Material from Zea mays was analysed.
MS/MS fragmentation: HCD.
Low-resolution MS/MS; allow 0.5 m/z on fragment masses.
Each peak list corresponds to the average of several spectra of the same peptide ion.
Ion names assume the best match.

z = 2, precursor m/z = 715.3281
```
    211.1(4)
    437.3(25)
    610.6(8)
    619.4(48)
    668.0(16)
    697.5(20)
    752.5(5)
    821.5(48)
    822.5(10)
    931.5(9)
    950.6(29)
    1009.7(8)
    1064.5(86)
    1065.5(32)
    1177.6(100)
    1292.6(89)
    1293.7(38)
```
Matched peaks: 821.5 (y7), 1064.5 (y9), 1177.6 (y10), 1292.6 (y11), 931.5 (y8-H2O), 752.5 (b6-NH3), 822.5 (y7 isotope), 1065.5 (y9 isotope), 1293.7 (y11 isotope)
Candidate sequences:
- HDIDQC(+57.02)SASQLR: 0.90
Modified residues: carbamidomethylation on C6 | Cleavages seen: 4 of 11 | Order not shown by the fragments: D4-Q5, C6-R12